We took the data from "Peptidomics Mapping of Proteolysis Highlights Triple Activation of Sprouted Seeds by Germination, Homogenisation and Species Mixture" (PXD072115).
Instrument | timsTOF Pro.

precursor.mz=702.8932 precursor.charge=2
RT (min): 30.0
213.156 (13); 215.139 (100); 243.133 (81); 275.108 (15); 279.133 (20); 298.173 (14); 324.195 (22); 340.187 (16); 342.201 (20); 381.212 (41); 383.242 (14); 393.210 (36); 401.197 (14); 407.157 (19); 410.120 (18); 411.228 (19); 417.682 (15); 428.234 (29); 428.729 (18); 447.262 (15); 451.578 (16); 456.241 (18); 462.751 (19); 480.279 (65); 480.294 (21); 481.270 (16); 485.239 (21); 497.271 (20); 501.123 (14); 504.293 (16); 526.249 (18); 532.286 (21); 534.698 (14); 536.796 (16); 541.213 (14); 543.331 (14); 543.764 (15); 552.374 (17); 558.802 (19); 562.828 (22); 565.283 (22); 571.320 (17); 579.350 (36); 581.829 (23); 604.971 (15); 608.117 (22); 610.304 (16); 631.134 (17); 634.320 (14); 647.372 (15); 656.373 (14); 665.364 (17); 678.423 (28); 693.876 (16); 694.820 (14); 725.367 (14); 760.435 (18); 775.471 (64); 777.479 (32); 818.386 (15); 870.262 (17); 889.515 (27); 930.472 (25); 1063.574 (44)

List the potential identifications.
- EIVSSNPVVVFSK - 0.99

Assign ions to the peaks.
a2 = 215.14 | b2 = 243.13 | b3-18 = 324.20 | b3 = 342.20 | y3 = 381.21 | b4-18 = 411.23 | y4 = 480.28 | y10^2 = 532.29 | y5 = 579.35 | y11^2 = 581.83 | y6 = 678.42 | precursor-18^2 = 693.88 | y7 = 775.47 | y8 = 889.52 | y10 = 1063.57